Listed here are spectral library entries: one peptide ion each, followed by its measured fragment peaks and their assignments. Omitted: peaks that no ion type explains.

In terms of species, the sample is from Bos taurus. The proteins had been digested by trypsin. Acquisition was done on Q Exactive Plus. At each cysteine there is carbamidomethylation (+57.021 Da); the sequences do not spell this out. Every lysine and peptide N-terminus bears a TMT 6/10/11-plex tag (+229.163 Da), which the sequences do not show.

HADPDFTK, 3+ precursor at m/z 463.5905
110.071	24	imm H
120.081	97	imm F
184.118	16	b1²⁺
219.636	9	b2²⁺
230.170	89	tag ion
277.150	75	b3²⁺
339.234	14	a1
367.228	59	b1
376.275	69	y1
383.188	13	b5²⁺
410.272	6	a2
438.266	21	b2
477.322	72	y2
553.292	100	b3
624.391	38	y3
739.416	16	y4
765.373	20	b5
Confidence: very strong

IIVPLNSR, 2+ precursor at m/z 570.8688
112.087	12	imm R-NH3
158.092	18	y1-NH3
175.119	42	y1
183.149	15	int(PL-CO)
202.082	7	int(NS)
211.144	11	int(PL)
230.170	100	tag ion
245.123	10	y2-NH3
262.150	8	y2
315.259	36	a1
325.186	16	int(PLN)
343.254	53	b1
359.166	15	y3-NH3
376.194	3	y3
412.218	6	int(PLNS)
428.340	6	a2
456.338	46	b2
527.410	5	a3
555.406	68	b3
561.863	6	precursor-H2O²⁺
586.330	30	y5
668.374	3	y6-NH3
685.397	16	y6
765.538	10	b5
798.481	36	y7
Confidence: very strong